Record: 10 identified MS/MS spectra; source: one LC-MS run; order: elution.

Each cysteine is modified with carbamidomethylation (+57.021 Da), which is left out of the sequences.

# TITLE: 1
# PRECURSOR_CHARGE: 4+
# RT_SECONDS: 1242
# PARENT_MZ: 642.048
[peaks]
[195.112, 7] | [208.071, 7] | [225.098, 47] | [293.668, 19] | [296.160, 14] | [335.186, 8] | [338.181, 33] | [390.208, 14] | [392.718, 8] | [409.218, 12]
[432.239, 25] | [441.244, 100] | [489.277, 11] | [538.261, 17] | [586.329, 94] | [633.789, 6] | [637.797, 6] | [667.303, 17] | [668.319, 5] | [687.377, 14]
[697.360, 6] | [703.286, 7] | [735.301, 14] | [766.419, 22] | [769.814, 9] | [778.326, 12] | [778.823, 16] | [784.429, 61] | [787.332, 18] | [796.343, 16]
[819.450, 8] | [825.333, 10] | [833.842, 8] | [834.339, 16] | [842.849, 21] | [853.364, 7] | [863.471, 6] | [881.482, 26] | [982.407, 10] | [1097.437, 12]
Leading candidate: SHLAEEEGEDKEDSQPPTPVSQR 0.99
Peaks accounted for: internal PP (195.112), b(2) (225.098), y(5)++ (293.668), internal PPT (296.160), y(6)-H2O++ (335.186), b(3) (338.181), y(3) (390.208), y(7)++ (392.718), b(4) (409.218), y(8)-H2O++ (432.239), y(8)++ (441.244), y(4) (489.277), b(5) (538.261), y(5) (586.329), b(6) (667.303), y(6) (687.377), b(13)++ (735.301), y(7)-H2O (766.419), b(14)-H2O++ (769.814), b(14)++ (778.823), y(7) (784.429), b(7) (796.343), b(15)-H2O++ (833.842), b(15)-NH3++ (834.339), b(15)++ (842.849), b(8) (853.364), y(8)-H2O (863.471), y(8) (881.482), b(9) (982.407), b(10) (1097.437)

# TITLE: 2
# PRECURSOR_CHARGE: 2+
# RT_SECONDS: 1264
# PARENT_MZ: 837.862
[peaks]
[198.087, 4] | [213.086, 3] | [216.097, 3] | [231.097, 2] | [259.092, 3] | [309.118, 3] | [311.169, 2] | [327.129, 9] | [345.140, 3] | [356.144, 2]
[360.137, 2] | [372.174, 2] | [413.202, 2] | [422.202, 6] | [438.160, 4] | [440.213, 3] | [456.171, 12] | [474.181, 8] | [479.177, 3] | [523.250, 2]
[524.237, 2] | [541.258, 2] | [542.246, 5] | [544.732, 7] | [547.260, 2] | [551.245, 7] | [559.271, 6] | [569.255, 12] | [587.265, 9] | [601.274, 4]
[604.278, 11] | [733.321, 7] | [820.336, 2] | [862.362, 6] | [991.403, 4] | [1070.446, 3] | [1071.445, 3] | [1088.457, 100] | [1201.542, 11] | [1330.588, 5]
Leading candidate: GGTEELPEEEGGGGSGGR 0.99
Peaks accounted for: b(3)-H2O (198.087), internal TE-H2O (213.086), b(3) (216.097), internal TE (231.097), internal EE (259.092), b(4)-H2O (327.129), b(4) (345.140), internal PEE (356.144), internal TEE (360.137), internal EEL (372.174), b(5)-H2O (456.171), b(5) (474.181), y(12)++ (544.732), y(7) (547.260), a(6) (559.271), b(6)-H2O (569.255), b(6) (587.265), y(13)++ (601.274), y(8) (604.278), y(9) (733.321), y(10) (862.362), y(11) (991.403), y(12)-H2O (1070.446), b(10) (1071.445), y(12) (1088.457), y(13) (1201.542), y(14) (1330.588)

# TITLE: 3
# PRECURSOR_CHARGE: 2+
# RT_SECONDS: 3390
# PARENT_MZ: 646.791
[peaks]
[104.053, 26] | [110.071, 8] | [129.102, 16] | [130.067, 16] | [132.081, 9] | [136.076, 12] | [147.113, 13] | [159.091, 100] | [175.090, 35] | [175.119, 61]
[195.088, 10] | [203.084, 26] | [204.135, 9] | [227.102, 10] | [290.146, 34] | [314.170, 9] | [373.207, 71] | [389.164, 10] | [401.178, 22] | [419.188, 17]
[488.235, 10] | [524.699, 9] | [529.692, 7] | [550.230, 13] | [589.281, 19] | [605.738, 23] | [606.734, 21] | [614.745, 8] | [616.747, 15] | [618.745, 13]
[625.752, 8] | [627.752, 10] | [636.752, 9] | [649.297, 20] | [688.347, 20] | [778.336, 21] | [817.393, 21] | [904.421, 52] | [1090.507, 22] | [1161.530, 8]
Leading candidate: MAWSEVTDPEK 0.90
Peaks accounted for: immonium M (104.053), y(1)-H2O (129.102), y(1) (147.113), immonium W (159.091), a(2) (175.090), b(2) (203.084), internal PE (227.102), y(3) (373.207), b(3) (389.164), y(4) (488.235), y(5) (589.281), y(6) (688.347), y(7) (817.393), y(8) (904.421), y(9) (1090.507), y(10) (1161.530)

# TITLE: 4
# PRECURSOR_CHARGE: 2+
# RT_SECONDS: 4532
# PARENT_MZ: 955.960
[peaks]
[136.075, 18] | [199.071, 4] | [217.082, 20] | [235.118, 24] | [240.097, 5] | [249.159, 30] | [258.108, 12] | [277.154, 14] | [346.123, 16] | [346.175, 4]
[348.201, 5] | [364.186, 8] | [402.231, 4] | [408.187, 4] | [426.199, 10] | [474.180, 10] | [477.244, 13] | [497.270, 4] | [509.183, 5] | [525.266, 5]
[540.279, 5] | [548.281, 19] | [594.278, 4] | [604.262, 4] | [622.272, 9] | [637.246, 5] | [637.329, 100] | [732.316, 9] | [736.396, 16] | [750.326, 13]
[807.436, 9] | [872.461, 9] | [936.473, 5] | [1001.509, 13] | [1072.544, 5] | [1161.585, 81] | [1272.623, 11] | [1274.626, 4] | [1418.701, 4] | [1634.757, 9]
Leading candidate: LYSEEQPQEAVPHLEAA 0.99
Peaks accounted for: immonium Y (136.075), internal SE-H2O (199.071), internal SE (217.082), internal PH (235.118), internal EQ-H2O (240.097), a(2) (249.159), internal EQ (258.108), b(2) (277.154), internal SEE (346.123), b(3)-H2O (346.175), internal PHL (348.201), b(3) (364.186), internal PQEA (426.199), internal SEEQ (474.180), internal PHLE (477.244), internal YSEE (509.183), internal PQEAV (525.266), y(5) (540.279), internal PHLEA (548.281), a(5) (594.278), b(5)-H2O (604.262), b(5) (622.272), y(6) (637.329), b(6)-H2O (732.316), y(7) (736.396), b(6) (750.326), y(8) (807.436), y(9) (936.473), y(11) (1161.585), y(12)-NH3 (1272.623), y(13) (1418.701), y(15) (1634.757)

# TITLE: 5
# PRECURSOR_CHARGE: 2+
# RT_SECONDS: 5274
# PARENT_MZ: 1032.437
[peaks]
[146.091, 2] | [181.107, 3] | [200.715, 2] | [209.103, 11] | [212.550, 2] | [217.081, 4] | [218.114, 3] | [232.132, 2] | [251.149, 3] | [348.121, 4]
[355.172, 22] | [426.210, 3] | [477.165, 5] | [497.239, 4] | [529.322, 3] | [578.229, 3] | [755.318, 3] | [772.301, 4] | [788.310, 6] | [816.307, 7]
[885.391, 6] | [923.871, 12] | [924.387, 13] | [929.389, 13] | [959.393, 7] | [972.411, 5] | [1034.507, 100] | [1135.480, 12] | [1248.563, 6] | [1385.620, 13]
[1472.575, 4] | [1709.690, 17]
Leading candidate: SEMEMAHLYSLCDAAHAQ 0.99
Peaks accounted for: internal AH-CO (181.107), internal AH (209.103), b(2) (217.081), y(2) (218.114), internal HL (251.149), b(3) (348.121), y(3) (355.172), y(4) (426.210), b(4) (477.165), y(5) (497.239), y(7) (772.301), b(7) (816.307), y(8) (885.391), b(16)++ (923.871), y(16)++ (924.387), b(8) (929.389), b(17)++ (959.393), y(9) (972.411), y(10) (1135.480), y(11) (1248.563), y(12) (1385.620), b(15) (1709.690)

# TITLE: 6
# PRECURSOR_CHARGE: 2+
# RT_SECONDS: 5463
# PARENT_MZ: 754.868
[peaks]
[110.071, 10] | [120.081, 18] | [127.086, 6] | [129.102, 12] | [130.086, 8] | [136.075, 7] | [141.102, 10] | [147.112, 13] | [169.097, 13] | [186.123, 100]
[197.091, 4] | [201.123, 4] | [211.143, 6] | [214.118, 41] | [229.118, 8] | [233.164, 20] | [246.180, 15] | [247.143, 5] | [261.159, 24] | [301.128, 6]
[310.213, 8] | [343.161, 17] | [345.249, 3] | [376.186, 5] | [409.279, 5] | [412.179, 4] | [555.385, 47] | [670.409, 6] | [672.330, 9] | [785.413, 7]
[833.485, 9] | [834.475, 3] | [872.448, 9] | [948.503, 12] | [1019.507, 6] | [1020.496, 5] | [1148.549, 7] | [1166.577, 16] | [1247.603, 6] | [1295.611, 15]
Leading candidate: NVESMDYDPLVVK 0.99
Peaks accounted for: y(1)-H2O (129.102), y(1)-NH3 (130.086), immonium Y (136.075), y(1) (147.112), a(2) (186.123), b(2)-NH3 (197.091), internal VE-CO (201.123), internal PL (211.143), b(2) (214.118), internal VE (229.118), y(2) (246.180), internal PLV (310.213), b(3) (343.161), y(3) (345.249), internal PLVV (409.279), b(4)-H2O (412.179), y(5) (555.385), y(6) (670.409), y(8) (948.503), y(10) (1166.577), y(11) (1295.611)

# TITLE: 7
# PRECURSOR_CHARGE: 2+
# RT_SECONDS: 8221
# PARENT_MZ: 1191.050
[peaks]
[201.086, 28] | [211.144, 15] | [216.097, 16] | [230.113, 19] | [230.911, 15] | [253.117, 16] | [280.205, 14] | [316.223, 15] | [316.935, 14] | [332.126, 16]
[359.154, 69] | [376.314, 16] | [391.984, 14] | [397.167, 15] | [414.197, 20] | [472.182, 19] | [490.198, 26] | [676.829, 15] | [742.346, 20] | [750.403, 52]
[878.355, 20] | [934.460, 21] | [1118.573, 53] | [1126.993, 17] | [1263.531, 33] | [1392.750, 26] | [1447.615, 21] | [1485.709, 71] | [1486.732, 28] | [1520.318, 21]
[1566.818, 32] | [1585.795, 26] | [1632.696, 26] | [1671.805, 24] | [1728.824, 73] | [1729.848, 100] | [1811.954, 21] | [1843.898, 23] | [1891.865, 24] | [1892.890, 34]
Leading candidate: SAAEMYGSVTEHPSPSPLLSSSF 0.90
Peaks accounted for: internal AE (201.086), internal PL (211.144), b(3) (230.113), y(2) (253.117), internal AEM (332.126), b(4) (359.154), b(5)-H2O (472.182), b(5) (490.198), y(7) (750.403), b(9)-H2O (878.355), y(11) (1118.573), b(12) (1263.531), b(14) (1447.615), y(14) (1485.709), y(16) (1671.805), y(17) (1728.824)

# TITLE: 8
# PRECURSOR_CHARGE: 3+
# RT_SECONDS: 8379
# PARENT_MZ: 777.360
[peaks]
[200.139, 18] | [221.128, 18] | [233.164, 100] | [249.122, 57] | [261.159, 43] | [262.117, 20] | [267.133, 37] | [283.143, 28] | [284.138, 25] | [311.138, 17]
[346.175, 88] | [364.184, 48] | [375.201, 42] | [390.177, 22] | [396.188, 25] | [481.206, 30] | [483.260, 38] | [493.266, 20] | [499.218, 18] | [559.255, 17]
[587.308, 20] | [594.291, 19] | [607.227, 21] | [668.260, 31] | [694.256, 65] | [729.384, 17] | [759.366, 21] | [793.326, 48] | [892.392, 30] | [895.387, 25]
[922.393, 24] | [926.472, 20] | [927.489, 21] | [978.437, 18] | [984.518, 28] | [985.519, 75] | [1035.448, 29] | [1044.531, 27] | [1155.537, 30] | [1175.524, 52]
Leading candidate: LFNISDQHAEPWVVSGCHSF 0.90
Peaks accounted for: a(2) (233.164), b(2) (261.159), b(3) (375.201), y(3) (390.177), y(5) (607.227), y(6) (694.256), y(7) (793.326), y(8) (892.392), y(17)++ (978.437), y(18)++ (1035.448), b(10) (1155.537), y(10) (1175.524)

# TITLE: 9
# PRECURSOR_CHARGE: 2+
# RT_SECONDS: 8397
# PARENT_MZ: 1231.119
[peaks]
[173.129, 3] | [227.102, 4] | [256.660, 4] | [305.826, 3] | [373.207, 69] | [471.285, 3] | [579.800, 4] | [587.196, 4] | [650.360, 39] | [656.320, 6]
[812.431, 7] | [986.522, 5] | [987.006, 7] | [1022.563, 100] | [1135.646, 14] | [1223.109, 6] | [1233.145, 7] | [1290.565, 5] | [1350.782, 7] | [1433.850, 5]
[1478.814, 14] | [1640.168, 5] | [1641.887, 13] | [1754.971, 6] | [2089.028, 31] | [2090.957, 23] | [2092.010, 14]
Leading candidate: SLSSDGCIYETLIPIRPADPEK 0.90
Peaks accounted for: a(2) (173.129), internal PE (227.102), y(3) (373.207), internal PIRPAD (650.360), y(6) (656.320), y(7) (812.431), y(17)++ (986.522), y(9) (1022.563), y(10) (1135.646), y(13) (1478.814), y(14) (1641.887), y(15) (1754.971), b(19) (2089.028)

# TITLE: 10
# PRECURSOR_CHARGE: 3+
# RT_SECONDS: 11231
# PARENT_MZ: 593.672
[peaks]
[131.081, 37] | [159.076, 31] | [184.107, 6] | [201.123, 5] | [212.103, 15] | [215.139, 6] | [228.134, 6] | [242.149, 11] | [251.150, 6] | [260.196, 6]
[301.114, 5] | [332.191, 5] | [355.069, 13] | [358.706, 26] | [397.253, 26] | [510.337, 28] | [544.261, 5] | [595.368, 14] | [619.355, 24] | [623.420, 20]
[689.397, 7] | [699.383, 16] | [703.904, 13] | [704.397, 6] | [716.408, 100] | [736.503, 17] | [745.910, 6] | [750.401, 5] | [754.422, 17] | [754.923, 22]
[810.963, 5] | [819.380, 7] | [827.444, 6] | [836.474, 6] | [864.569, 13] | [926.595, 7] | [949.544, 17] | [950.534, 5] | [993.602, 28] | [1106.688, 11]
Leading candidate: SALTGENLEQLLLHLK 0.99
Peaks accounted for: a(2) (131.081), b(2) (159.076), internal LT (215.139), internal NL (228.134), internal QL (242.149), internal LH (251.150), y(2) (260.196), internal GEN (301.114), y(3) (397.253), y(4) (510.337), y(5) (623.420), y(12)++ (703.904), y(6) (736.503), y(13)-NH3++ (745.910), y(13)++ (754.422), y(13)++ isotope (754.923), y(14)++ (810.963), y(7) (864.569), y(8) (993.602), y(9) (1106.688)

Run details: The analysed material came from Homo sapiens. The sample: strain: K562; treatment: none (nuclear proteome); extract: nuclear extract, FASP digest; method: label-free, SAX fractionation; fraction: SAX pH 4. Dissociation method: HCD.